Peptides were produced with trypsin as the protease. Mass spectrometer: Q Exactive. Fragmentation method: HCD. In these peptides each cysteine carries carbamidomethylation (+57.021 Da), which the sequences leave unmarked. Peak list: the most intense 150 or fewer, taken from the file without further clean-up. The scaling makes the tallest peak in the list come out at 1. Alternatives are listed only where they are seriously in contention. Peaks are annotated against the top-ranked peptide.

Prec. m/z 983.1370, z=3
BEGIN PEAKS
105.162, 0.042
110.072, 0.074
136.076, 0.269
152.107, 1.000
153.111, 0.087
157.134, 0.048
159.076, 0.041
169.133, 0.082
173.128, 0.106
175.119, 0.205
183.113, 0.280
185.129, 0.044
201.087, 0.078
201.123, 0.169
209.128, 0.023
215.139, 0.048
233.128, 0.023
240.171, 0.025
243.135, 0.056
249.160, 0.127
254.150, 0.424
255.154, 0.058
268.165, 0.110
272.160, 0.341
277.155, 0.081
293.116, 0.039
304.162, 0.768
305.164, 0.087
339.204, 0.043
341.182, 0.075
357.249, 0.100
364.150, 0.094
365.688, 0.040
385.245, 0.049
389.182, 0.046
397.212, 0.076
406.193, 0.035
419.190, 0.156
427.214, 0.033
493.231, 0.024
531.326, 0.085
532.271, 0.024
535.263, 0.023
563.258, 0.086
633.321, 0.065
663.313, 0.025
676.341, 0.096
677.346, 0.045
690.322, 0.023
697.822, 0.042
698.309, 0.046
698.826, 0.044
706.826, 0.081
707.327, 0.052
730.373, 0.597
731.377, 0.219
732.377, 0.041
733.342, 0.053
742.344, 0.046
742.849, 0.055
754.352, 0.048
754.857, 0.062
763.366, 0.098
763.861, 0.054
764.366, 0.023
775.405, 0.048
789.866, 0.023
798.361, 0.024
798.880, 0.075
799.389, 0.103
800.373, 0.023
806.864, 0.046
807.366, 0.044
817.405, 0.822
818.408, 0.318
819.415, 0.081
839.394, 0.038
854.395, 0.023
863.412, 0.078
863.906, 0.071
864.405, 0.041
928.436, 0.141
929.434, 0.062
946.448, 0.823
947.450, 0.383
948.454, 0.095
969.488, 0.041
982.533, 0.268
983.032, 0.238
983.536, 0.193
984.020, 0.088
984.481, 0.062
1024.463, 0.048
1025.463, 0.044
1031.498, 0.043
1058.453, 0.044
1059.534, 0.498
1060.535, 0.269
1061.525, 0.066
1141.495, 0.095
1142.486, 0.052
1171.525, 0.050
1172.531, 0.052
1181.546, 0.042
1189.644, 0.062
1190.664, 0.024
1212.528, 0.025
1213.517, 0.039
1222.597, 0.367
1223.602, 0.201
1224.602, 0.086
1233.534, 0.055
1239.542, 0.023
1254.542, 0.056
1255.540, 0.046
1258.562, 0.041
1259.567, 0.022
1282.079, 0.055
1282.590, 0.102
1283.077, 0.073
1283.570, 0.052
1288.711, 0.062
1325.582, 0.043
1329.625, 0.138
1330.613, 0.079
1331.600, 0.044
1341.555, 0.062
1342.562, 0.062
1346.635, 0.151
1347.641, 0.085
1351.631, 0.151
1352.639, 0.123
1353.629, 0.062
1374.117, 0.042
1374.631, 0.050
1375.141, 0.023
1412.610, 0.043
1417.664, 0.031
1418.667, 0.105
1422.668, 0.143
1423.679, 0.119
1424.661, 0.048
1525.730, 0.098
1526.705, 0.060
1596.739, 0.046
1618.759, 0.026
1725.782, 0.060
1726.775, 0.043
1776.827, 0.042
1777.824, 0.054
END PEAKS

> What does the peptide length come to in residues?
Its length is 26 residues.

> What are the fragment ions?
175.12 -> y1 | 304.16 -> y2 | 419.19 -> y3 | 532.27 -> y4 | 633.32 -> y5 | 730.37 -> y6 | 365.69 -> y6++ | 817.41 -> y7 | 946.45 -> y8 | 1059.53 -> y9 | 1222.60 -> y10 | 1351.63 -> y11 | 1422.67 -> y12 | 1282.08 -> y22++ | 1417.66 -> y25++ | 201.12 -> b2 | 272.16 -> b3 | 385.25 -> b4 | 1024.46 -> b10 | 1171.53 -> b11 | 1258.56 -> b12 | 1329.63 -> b13 | 1525.73 -> b14 | 763.37 -> b14++ | 1596.74 -> b15 | 798.88 -> b15++ | 1725.78 -> b16 | 863.41 -> b16++ | 799.39 -> y7-H2O | 800.37 -> y7-NH3 | 928.44 -> y8-H2O | 1172.53 -> y20-NH3++ | 183.11 -> b2-H2O | 254.15 -> b3-H2O | 754.35 -> b14-H2O++ | 754.86 -> b14-NH3++ | 854.40 -> b16-H2O++ | 173.13 -> a2 | 357.25 -> a4 | 157.13 -> internal-AL-CO | 159.08 -> internal-SA | 185.13 -> internal-AL | 201.09 -> internal-AE | 215.14 -> internal-TI | 240.17 -> internal-AK[Crotonyl]-CO | 243.14 -> internal-LE | 249.16 -> internal-YL-CO | 268.17 -> internal-AK[Crotonyl] | 277.16 -> internal-YL | 339.20 -> internal-AK[Crotonyl]A | 364.15 -> internal-AEY | 493.23 -> internal-YLES | 110.07 -> Imm-H | 136.08 -> Imm-Y | 255.15 -> b3-H2O isotope | 305.16 -> y2 isotope | 731.38 -> y6 isotope | 732.38 -> y6 2nd isotope | 818.41 -> y7 isotope | 819.42 -> y7 2nd isotope | 929.43 -> y8-H2O isotope | 947.45 -> y8 isotope | 948.45 -> y8 2nd isotope | 1025.46 -> b10 isotope | 1060.54 -> y9 isotope | 1223.60 -> y10 isotope | 1224.60 -> y10 2nd isotope | 1259.57 -> b12 isotope | 1282.59 -> y22++ isotope | 1352.64 -> y11 isotope | 1423.68 -> y12 isotope | 1726.78 -> b16 isotope

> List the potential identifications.
1. ISALSDNGEHFSAK[Crotonyl]AEYLESPTIDER (prob. 0.99)

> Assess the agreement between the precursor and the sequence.
The m/z calculates to 983.1367, so the error is +0.3 ppm.